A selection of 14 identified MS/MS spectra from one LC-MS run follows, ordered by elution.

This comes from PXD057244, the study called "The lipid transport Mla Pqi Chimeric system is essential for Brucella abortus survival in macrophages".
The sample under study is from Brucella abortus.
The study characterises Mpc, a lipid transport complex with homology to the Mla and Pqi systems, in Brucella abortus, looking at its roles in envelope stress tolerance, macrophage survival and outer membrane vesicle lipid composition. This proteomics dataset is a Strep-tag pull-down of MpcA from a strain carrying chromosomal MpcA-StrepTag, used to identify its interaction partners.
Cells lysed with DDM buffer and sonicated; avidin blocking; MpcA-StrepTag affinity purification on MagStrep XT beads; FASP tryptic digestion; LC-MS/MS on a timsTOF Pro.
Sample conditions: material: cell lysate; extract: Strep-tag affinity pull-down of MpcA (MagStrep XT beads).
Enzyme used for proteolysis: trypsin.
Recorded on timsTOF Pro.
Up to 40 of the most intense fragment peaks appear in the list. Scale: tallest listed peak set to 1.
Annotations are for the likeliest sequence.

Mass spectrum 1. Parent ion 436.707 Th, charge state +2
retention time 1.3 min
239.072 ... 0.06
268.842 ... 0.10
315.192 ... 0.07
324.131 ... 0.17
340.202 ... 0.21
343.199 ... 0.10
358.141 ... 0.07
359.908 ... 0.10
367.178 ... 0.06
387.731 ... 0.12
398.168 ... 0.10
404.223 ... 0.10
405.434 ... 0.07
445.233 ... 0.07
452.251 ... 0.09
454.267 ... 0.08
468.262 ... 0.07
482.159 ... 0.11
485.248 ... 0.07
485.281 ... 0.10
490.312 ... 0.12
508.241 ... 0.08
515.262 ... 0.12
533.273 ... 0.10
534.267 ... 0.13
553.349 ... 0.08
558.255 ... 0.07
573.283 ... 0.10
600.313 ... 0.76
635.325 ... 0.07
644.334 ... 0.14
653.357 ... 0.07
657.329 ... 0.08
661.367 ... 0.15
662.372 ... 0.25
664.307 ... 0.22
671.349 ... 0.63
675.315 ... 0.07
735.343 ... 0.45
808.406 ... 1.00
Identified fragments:
b(3)	324.131
y(4)-CH4SO	485.281
y(5)-CH4SO	600.313
y(5)	664.307
y(6)-CH4SO	671.349
y(6)	735.343
Assignment: HADQM[Oxidation]VR
Estimated confidence: 90%
Formula: C34H57N13O12S
Monoisotopic mass: 871.3970 Da
Observed mass: 871.399 Da

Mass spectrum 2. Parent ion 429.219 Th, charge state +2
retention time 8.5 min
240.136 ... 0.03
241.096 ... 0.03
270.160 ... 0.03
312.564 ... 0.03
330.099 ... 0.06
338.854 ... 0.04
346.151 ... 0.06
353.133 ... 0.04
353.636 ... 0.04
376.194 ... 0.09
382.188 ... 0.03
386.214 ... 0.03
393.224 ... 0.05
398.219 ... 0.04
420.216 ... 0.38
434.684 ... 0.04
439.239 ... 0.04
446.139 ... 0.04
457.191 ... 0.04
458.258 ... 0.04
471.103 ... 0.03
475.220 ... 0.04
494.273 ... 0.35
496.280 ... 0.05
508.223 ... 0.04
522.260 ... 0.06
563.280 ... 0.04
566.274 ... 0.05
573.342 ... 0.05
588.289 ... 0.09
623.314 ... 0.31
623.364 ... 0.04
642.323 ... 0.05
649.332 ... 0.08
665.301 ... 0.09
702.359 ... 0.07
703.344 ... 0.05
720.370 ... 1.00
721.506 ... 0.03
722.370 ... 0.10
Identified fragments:
b(3)-H2O	346.151
y(3)-NH3	376.194
y(3)	393.224
p-H2O^2	420.216
internal PETF	475.220
y(4)	494.273
y(5)	623.314
b(6)-H2O	665.301
y(6)-H2O	702.359
y(6)-NH3	703.344
y(6)	720.370
Assignment: HPETFAR
Estimated confidence: 98%
Formula: C38H56N12O11
Monoisotopic mass: 856.4192 Da
Observed mass: 856.423 Da

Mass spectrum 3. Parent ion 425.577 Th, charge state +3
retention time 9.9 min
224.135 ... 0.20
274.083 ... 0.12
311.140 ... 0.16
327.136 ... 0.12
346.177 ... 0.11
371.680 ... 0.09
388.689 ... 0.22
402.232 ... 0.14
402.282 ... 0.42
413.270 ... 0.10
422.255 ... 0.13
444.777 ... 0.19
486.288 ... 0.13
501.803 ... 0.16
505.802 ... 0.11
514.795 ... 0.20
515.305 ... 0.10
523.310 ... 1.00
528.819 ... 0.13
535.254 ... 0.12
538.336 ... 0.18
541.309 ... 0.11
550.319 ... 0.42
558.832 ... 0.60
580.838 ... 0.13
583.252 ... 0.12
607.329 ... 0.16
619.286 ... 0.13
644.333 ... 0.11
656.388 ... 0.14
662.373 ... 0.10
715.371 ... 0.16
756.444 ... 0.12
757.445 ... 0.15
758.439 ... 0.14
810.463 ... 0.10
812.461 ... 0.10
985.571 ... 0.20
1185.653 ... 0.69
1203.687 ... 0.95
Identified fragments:
y(3)	402.282
y(8)-NH3^2	486.288
y(9)-NH3^2	514.795
y(9)^2	523.310
y(10)-NH3^2	550.319
y(10)^2	558.832
y(5)-NH3	656.388
y(6)-H2O	756.444
y(6)-NH3	757.445
y(11)-H2O	1185.653
y(11)	1203.687
Assignment: ASAGTITRDKVR
Estimated confidence: 90%
Formula: C52H95N19O18
Monoisotopic mass: 1273.7102 Da
Observed mass: 1273.709 Da

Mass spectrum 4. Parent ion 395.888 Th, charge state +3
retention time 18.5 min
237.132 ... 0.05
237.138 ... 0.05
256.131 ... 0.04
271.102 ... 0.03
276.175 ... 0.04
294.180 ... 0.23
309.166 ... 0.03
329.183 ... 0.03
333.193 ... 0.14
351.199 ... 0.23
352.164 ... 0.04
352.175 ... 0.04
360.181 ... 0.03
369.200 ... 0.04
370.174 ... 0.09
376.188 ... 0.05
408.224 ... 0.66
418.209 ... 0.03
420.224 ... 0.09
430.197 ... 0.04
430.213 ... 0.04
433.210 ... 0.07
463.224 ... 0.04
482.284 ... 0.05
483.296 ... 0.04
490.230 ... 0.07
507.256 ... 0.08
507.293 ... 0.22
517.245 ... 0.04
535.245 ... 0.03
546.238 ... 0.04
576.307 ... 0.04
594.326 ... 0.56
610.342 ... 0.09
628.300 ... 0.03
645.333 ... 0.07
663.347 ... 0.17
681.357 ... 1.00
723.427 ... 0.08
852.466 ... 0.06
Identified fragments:
b(2)	237.132
y(3)-NH3	352.175
y(3)	369.200
b(4)	463.224
y(4)	482.284
b(5)	576.307
y(5)	610.342
y(6)	723.427
y(7)	852.466
Assignment: HVPELQLHGR
Estimated confidence: 90%
Formula: C52H84N18O14
Monoisotopic mass: 1184.6414 Da
Observed mass: 1184.642 Da

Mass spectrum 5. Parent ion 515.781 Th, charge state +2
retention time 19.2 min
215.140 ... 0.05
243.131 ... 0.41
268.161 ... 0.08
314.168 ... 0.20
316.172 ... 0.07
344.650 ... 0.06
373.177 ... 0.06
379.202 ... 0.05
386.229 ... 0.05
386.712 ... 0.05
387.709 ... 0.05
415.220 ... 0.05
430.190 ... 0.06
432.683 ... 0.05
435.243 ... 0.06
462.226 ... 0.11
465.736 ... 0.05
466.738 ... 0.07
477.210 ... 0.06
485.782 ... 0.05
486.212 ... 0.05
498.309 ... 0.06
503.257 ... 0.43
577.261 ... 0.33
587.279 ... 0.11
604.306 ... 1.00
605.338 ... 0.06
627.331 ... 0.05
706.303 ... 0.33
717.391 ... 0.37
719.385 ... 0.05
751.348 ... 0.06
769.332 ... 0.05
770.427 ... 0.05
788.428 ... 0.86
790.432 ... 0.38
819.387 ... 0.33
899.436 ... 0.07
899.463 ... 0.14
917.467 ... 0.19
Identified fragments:
a(2)	215.140
b(2)	243.131
b(3)	314.168
internal EALT	415.220
y(5)	503.257
y(6)-NH3	587.279
y(6)	604.306
y(7)	717.391
y(8)-H2O	770.427
y(8)	788.428
y(9)-H2O	899.463
y(9)	917.467
Assignment: LEALTGEAAR
Estimated confidence: 99%
Formula: C43H75N13O16
Monoisotopic mass: 1029.5455 Da
Observed mass: 1029.547 Da

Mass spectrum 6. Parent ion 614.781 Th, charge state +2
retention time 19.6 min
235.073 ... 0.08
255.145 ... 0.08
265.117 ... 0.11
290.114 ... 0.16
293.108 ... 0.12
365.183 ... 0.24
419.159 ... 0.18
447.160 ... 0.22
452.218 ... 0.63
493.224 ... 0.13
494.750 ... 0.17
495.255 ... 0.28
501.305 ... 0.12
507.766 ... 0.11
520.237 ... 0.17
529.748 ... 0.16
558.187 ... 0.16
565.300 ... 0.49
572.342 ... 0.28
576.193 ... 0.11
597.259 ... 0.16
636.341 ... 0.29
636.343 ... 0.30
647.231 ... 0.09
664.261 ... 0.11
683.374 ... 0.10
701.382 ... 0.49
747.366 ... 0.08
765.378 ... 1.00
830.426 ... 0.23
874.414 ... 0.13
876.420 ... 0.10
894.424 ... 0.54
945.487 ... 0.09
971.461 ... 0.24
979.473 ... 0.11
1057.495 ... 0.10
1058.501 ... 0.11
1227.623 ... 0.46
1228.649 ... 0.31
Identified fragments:
internal SM[Oxidation]	235.073
y(3)	365.183
b(4)-NH3	447.160
y(4)	452.218
y(5)-CH4SO	501.305
y(9)-H2O^2	520.237
y(5)	565.300
y(6)-CH4SO	572.342
b(5)-NH3	576.193
y(6)	636.341
b(6)-NH3	647.231
b(6)	664.261
y(7)-CH4SO	701.382
y(7)-H2O	747.366
y(7)	765.378
y(8)-CH4SO	830.426
y(8)-H2O	876.420
y(8)	894.424
y(9)	1057.495
y(9) M+1	1058.501
Assignment: GNYEEAISM[Oxidation]AK
Estimated confidence: 99%
Formula: C51H81N13O20S
Monoisotopic mass: 1227.5442 Da
Observed mass: 1227.547 Da

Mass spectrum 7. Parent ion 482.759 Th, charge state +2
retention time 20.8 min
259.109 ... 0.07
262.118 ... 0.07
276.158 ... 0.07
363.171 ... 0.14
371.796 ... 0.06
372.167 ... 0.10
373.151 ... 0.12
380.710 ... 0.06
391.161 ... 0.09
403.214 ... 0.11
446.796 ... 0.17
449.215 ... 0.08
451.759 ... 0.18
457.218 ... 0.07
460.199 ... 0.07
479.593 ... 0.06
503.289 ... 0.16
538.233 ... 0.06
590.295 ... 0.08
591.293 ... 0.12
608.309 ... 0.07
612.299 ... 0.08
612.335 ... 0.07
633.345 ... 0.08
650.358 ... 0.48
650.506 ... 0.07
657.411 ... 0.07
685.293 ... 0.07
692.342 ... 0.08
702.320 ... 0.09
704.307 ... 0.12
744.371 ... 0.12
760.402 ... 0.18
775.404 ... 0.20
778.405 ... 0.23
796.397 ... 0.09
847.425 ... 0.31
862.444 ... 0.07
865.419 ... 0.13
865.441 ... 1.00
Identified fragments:
y(2)	276.158
internal SQF	363.171
y(6)-H2O^2	380.710
y(4)	503.289
y(5)	650.358
y(6)-H2O	760.402
y(6)	778.405
y(7)-H2O	847.425
y(7)	865.441
Assignment: VSQFNIEK
Estimated confidence: 99%
Formula: C43H69N11O14
Monoisotopic mass: 963.5025 Da
Observed mass: 963.503 Da

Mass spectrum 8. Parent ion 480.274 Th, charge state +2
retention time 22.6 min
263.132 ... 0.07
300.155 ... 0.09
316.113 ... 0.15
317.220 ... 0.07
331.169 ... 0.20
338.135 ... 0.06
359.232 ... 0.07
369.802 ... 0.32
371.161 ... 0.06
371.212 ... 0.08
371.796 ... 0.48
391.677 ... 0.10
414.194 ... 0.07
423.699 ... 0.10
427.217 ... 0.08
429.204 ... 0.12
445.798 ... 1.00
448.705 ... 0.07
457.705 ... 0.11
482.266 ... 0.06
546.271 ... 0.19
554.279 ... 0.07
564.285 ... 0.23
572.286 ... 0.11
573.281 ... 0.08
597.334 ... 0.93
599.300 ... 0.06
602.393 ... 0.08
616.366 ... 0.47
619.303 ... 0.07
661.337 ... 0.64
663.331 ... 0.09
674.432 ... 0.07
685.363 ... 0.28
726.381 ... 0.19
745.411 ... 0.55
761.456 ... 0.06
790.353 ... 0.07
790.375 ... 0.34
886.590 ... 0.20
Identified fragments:
y(3)	317.220
y(6)	616.366
y(7)	745.411
Assignment: TIEGELVAK
Estimated confidence: 90%
Formula: C42H74N10O15
Monoisotopic mass: 958.5335 Da
Observed mass: 958.533 Da
Likely interfering peptide: AVEPELM[Oxidation]R, charge 2, m/z 480.74; its peaks: b(3) 300.155, y(4) 564.285, y(5) 661.337, y(6) 790.375

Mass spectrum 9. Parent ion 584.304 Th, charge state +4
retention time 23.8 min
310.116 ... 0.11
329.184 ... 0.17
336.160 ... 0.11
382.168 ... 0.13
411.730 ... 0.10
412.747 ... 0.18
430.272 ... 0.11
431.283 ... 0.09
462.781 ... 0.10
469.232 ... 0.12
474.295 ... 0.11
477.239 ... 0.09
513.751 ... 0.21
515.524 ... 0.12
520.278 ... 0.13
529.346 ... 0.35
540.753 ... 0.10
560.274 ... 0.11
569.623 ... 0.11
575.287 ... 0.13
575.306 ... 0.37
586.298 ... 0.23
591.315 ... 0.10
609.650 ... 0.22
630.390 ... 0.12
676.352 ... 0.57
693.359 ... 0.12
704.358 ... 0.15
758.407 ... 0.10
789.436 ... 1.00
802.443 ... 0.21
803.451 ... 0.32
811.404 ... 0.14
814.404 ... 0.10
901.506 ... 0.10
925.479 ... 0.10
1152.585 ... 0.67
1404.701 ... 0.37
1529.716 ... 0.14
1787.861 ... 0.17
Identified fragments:
internal HGD	310.116
y(4)	430.272
y(5)	529.346
b(12)^2	591.315
y(18)^3	609.650
y(6)	630.390
y(8)	802.443
y(9)	901.506
y(14)	1404.701
b(18)-H2O	1787.861
Assignment: GVTHIALTHGHGDHVGDTVAIAR
Estimated confidence: 90%
Formula: C100H160N34O31
Monoisotopic mass: 2333.1989 Da
Observed mass: 2333.187 Da

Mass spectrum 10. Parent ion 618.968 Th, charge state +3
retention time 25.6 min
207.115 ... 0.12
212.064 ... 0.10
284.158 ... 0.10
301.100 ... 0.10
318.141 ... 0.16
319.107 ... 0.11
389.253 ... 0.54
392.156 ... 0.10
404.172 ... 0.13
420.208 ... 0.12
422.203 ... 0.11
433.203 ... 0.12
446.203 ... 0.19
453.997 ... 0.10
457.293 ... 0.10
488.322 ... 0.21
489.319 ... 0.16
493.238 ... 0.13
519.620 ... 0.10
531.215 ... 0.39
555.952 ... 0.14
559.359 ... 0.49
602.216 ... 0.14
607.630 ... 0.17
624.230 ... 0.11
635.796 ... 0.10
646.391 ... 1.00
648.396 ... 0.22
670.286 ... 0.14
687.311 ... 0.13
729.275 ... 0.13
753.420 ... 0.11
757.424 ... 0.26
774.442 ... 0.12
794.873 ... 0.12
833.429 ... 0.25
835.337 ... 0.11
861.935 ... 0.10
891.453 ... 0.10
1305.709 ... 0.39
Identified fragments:
y(3)	389.253
b(4)-H2O	446.203
y(4)	488.322
y(5)	559.359
y(6)	646.391
y(7)-NH3	757.424
Assignment: SQTFSTAEDNQSAVTIR
Estimated confidence: 90%
Formula: C76H123N23O31
Monoisotopic mass: 1853.8755 Da
Observed mass: 1853.882 Da

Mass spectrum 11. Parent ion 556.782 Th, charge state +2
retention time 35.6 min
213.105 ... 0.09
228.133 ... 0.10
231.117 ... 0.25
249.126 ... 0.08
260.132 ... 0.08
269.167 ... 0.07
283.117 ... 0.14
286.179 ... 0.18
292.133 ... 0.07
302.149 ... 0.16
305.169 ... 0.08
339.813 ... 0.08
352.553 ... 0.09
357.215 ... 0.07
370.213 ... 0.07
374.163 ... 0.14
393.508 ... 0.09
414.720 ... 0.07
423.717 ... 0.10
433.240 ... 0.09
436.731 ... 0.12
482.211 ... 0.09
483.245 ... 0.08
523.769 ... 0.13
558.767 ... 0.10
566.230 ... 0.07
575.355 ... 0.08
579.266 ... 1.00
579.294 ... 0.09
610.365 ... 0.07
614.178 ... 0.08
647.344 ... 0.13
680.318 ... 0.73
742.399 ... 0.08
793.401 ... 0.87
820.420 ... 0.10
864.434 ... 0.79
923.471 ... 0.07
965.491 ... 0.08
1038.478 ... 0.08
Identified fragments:
b(2)-H2O	231.117
b(2)	249.126
b(3)-H2O	302.149
y(7)-H2O^2	423.717
b(4)	433.240
y(3)	482.211
y(8)^2	483.245
y(4)	579.266
y(5)	680.318
y(6)	793.401
y(7)	864.434
y(8)	965.491
Assignment: FTALTPC[Carbamidomethyl]FR
Estimated confidence: 99%
Formula: C51H77N13O13S
Monoisotopic mass: 1111.5485 Da
Observed mass: 1111.549 Da

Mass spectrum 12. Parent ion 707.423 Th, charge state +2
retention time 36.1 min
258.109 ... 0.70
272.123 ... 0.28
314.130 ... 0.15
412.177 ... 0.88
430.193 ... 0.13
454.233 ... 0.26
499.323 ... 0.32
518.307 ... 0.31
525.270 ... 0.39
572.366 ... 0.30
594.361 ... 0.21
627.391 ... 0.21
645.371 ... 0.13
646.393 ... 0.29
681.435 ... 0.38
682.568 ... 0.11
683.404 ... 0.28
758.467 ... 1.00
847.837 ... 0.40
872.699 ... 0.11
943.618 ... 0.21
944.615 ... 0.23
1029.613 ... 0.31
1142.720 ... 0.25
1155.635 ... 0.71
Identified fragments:
b(3)	272.123
b(5)-H2O	454.233
b(6)-H2O	525.270
y(5)-H2O	627.391
y(6)	758.467
y(9)	1029.613
y(10)	1142.720
Assignment: AAEISAILKEQIK
Estimated confidence: 90%
Formula: C63H112N16O20
Monoisotopic mass: 1412.8239 Da
Observed mass: 1412.831 Da

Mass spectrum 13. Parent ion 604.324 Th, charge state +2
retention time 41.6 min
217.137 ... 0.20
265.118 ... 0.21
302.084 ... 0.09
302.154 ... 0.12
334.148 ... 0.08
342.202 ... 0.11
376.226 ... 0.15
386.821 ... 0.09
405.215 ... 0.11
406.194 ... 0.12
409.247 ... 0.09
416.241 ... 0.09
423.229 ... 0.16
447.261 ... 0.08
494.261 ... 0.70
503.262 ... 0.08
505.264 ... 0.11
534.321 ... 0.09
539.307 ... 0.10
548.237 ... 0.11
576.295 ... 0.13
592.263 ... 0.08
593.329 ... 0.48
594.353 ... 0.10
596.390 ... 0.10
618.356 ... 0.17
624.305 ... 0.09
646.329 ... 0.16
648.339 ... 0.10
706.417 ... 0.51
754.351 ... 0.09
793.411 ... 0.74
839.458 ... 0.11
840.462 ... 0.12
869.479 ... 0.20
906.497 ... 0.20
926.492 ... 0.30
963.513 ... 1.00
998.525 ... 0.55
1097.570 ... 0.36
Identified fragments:
a(2)	217.137
b(3)	302.154
y(7)	793.411
y(8)	906.497
y(9)	963.513
Assignment: MIGLFGEDVVK
Estimated confidence: 90%
Formula: C55H90N12O16S
Monoisotopic mass: 1206.6318 Da
Observed mass: 1206.633 Da

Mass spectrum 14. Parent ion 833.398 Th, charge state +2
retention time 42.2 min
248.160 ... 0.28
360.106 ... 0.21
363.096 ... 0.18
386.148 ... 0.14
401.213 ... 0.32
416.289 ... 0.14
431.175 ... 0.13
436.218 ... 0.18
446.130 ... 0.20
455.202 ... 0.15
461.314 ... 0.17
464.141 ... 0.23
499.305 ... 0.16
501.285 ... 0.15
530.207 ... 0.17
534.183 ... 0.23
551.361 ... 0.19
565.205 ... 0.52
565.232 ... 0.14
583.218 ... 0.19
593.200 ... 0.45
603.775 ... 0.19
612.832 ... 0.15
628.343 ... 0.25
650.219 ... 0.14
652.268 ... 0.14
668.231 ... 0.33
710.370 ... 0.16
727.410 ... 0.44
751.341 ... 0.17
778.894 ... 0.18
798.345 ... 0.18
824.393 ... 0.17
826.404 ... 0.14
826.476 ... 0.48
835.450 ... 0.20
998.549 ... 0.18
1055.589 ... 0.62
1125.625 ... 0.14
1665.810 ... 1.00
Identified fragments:
y(2)	248.160
b(3)	363.096
b(4)-H2O	446.130
b(4)	464.141
b(5)-H2O	593.200
b(6)-H2O	650.219
b(6)	668.231
p-H2O^2	824.393
y(9)	998.549
y(10)	1055.589
Assignment: SC[Carbamidomethyl]DTFGPTGPWLVTK
Estimated confidence: 90%
Formula: C75H112N18O23S
Monoisotopic mass: 1664.7868 Da
Observed mass: 1664.781 Da